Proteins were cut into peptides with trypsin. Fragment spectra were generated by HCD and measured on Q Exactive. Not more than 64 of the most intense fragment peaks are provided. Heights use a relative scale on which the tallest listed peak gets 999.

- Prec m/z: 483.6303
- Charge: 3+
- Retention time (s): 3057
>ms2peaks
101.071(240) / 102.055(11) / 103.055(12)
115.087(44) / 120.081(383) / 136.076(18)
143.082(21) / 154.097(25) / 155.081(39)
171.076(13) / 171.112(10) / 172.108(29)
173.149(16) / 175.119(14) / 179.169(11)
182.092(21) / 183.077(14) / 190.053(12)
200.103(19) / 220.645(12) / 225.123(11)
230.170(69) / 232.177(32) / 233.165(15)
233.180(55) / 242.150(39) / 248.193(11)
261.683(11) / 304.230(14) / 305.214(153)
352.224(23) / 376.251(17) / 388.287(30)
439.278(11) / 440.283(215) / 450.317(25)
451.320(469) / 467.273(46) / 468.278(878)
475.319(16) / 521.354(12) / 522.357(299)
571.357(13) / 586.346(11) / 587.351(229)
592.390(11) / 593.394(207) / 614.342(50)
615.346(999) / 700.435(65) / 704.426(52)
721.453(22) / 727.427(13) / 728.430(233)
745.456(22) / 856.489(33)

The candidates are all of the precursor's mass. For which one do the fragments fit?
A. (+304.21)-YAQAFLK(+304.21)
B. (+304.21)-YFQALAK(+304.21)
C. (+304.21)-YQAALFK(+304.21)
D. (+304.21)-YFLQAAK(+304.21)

Answer: D ((+304.21)-YFLQAAK(+304.21)).

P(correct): 0.99
Interpreted peaks: 615.346 = b2 | 468.278 = b1 | 451.320 = y1 | 120.081 = imm(F) | 522.357 = y2 | 101.071 = imm(Q) | 728.430 = b3 | 587.351 = a2 | 440.283 = a1 | 593.394 = y3 | 305.214 = tag ion | 700.435 = a3 | 704.426 = y4-NH3 | 115.087 = internal-AA-CO | 242.150 = internal-LQ | 856.489 = b4 | 172.108 = internal-QA-CO | 721.453 = y4 | 143.082 = internal-AA | 200.103 = internal-QA | 136.076 = imm(Y) | 261.683 = y2 2+